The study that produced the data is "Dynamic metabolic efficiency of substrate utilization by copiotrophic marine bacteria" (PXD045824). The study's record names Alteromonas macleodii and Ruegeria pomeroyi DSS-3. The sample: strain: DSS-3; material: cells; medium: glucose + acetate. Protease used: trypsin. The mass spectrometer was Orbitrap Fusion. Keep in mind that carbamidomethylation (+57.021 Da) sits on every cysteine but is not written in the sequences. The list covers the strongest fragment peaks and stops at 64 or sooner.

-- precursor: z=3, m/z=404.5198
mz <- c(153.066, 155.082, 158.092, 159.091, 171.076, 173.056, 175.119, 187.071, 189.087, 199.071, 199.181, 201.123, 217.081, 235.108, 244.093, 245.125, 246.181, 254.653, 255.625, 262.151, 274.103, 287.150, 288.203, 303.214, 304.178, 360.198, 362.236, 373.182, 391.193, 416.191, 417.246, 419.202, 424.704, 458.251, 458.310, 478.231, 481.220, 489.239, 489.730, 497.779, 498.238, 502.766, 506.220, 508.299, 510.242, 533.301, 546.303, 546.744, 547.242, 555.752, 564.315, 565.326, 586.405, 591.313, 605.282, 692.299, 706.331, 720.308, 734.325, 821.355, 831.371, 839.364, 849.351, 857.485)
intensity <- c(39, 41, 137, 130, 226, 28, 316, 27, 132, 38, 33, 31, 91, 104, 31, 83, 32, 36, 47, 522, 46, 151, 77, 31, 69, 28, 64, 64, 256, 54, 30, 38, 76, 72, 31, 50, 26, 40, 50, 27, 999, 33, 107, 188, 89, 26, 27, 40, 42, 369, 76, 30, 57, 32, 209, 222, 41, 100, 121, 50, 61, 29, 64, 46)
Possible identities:
1. TDFRWDESR | 99%
Calculated monoisotopic mass: 1210.5367 Da; Mass error: +0.7 ppm; Share of listed intensity explained: 65%; Backbone bonds with an ion: 8 of 8; Protein's organism: Ruegeria pomeroyi; Order not shown by the fragments: none
Peak identities: 498.24 = y7 2+, 262.15 = y2, 555.75 = y8 2+, 175.12 = y1, 391.19 = y3, 692.30 = y5, 605.28 = int DFRW, 158.09 = y1-NH3, 189.09 = a2, 159.09 = imm(W), 506.22 = y4, 217.08 = b2, 245.13 = y2-NH3, 424.70 = y6 2+, 304.18 = int FR, 373.18 = y3-H2O, 831.37 = y6-NH3, 416.19 = y6-NH3 2+, 489.73 = y7-NH3 2+, 821.36 = b6, 547.24 = y8-NH3 2+, 706.33 = b5, 546.74 = y8-H2O 2+, 199.07 = b2-H2O, 419.20 = int DFR